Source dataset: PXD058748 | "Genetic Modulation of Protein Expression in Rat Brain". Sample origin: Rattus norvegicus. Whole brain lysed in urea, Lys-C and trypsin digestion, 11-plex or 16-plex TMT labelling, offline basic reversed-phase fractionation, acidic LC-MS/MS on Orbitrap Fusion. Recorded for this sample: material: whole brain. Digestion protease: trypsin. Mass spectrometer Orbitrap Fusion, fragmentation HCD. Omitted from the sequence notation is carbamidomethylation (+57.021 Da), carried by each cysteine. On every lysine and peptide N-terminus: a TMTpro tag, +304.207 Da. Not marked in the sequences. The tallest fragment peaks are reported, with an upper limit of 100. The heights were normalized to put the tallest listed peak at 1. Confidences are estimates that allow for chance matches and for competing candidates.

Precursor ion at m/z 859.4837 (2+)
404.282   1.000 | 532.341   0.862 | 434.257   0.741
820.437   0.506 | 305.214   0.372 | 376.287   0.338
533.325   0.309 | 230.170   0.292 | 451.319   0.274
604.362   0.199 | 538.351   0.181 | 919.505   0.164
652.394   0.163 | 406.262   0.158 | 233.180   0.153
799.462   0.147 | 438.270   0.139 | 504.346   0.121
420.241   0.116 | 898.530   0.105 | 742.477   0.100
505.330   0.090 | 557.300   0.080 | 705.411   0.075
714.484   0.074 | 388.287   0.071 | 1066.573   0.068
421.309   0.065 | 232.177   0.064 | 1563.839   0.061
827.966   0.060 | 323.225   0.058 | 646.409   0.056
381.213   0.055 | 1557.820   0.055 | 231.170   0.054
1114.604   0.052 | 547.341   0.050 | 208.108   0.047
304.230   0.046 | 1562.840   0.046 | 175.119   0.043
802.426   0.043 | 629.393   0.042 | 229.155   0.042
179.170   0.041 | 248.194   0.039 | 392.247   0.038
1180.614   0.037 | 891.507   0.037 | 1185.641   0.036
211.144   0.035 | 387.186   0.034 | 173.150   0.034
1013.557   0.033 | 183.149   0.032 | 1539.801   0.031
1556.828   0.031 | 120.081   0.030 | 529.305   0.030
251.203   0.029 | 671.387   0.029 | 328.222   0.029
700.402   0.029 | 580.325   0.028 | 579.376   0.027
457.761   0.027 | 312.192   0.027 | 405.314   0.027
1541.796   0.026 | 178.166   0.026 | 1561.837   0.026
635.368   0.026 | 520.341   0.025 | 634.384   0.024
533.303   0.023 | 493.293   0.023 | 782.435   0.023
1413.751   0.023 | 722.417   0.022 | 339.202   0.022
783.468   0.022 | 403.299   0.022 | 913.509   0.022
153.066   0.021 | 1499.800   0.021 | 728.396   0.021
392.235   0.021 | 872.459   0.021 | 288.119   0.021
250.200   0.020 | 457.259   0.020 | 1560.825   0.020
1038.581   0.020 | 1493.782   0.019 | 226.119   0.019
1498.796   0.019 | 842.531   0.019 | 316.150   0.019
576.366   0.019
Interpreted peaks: 451.319 [y1] | 538.351 [y2] | 652.394 [y3] | 799.462 [y4] | 898.530 [y5] | 1013.557 [y6] | 1114.604 [y7] | 1185.641 [y8] | 434.257 [b1] | 533.325 [b2] | 604.362 [b3] | 705.411 [b4] | 820.437 [b5] | 919.505 [b6] | 1066.573 [b7] | 1180.614 [b8] | 520.341 [y2-H2O] | 634.384 [y3-H2O] | 635.368 [y3-NH3] | 782.435 [y4-NH3] | 802.426 [b5-H2O] | 406.262 [a1] | 505.330 [a2] | 576.366 [a3] | 891.507 [a6] | 1038.581 [a7] | 288.119 [internal ATD] | 316.150 [internal TDV] | 387.186 [internal VATD] | 120.081 [immonium F] | 305.214 [tag ion]
Match: EVATDVFNSK
Chance of being right: 99%
Other candidates: none
PTMs: only the fixed ones; Formula: C64[13C]14H126N14[15N]4O24; Monoisotopic mass: 1716.9543 Da; Error: -0.9 ppm; Matched intensity: 43%; Measured neutral mass: 1716.953 Da